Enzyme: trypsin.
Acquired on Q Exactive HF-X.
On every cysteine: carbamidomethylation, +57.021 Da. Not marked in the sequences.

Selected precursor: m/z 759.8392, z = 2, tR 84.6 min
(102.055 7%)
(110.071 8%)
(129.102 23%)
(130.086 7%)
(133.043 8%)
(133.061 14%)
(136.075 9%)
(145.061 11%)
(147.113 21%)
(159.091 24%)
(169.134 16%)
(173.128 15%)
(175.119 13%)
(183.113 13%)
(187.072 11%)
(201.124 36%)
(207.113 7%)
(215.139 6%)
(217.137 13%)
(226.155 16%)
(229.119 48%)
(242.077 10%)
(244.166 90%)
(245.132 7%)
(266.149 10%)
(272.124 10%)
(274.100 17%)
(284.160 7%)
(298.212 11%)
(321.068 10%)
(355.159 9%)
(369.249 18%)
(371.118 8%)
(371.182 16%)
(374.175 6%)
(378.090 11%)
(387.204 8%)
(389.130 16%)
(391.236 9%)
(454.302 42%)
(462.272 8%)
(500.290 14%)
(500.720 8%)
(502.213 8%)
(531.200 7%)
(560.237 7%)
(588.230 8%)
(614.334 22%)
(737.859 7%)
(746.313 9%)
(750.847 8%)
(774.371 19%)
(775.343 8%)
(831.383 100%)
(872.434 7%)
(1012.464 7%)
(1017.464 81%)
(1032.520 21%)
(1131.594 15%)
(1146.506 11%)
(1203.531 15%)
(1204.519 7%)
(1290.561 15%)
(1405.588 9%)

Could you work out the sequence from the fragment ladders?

The precursor sits at m/z 759.8392 with charge 2+, so the neutral mass is 1517.664 Da.

The y ladder begins at 19.018 (water plus a proton) and is read from the C-terminus:
y1 147.113: +128.095 = K
y2 244.166: +97.053 = P
y4 454.302: +210.136 = a gap consistent with L/I + P
y5 614.334: +160.032 = C(+57.02)
y6 774.371: +160.037 = C(+57.02)
y7 831.383: +57.012 = G
y8 1017.464: +186.081 = W
y9 1146.506: +129.042 = E
y10 1203.531: +57.025 = G
y11 1290.561: +87.030 = S
y12 1405.588: +115.027 = D
Remainder from the last y ion to MH+: 113.08 = L/I

For the b series, read from the N-terminus and start from a proton (1.007):
b2 229.119: +228.112 = a gap consistent with D + L/I, or E + V, or M + P
b 502.213: +273.094 = a gap consistent with S + W

Partial sequence: LDSGEWGCC[210.136]PK. Leu and Ile weigh the same, so both are written L.

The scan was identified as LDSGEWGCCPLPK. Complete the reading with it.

- PL: calculated 210.137, observed 210.136
The peptide's calculated mass is 1517.664 Da.

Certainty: near certain, 99%
Peak identities: 147.113 y1; 244.166 y2; 454.302 y4; 614.334 y5; 774.371 y6; 831.383 y7; 1017.464 y8; 1146.506 y9; 1203.531 y10; 1290.561 y11; 1405.588 y12; 229.119 b2; 502.213 b5; 129.102 y1-18; 130.086 y1-17; 226.155 y2-18; 500.720 y8-17^2+; 355.159 b4-18; 201.124 a2; 145.061 int SG; 187.072 int GE; 321.068 int CC; 378.090 int GCC; 389.130 int DSGE; 102.055 imm E; 133.043 imm C(cam); 159.091 imm W